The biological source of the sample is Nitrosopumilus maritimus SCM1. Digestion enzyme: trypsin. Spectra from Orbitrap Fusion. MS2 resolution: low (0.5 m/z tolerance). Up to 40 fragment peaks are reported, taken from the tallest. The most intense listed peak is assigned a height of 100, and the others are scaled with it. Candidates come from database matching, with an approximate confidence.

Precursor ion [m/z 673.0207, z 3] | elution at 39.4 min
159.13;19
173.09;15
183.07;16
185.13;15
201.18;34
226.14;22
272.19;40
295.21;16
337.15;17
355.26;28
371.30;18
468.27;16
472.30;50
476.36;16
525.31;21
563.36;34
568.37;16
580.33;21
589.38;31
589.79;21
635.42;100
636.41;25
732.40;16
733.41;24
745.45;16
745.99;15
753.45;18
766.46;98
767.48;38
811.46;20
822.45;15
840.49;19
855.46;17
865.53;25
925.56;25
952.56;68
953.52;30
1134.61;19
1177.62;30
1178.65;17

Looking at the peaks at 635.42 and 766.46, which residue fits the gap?
The spacing comes out at 131.04. That corresponds to methionine (M), residue mass 131.04.

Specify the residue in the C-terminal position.
That is arginine (R).

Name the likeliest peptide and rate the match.
EVGSLGPISPQSVMYTVPR
Confidence in the match: 0.99
Runners-up: none close

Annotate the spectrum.
y2: 272.19
y3: 371.30
y4: 472.30
y5: 635.42
y6: 766.46
y7: 865.53
y8: 952.56
y10: 1177.62
y10²⁺: 589.38
b8: 753.45
b9: 840.49
y10-H2O²⁺: 580.33
b4-H2O: 355.26
b5-H2O: 468.27
b6-H2O: 525.31
b9-H2O: 822.45
b12-H2O: 1134.61
a2: 201.18
y5+i: 636.41
y6+i: 767.48
y8+i: 953.52
y10+i: 1178.65

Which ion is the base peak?
m/z 635.42 corresponds to y5, i.e. the last 5 residues (YTVPR), charge 1+.

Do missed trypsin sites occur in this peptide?
Zero.

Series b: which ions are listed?
b8 and b9.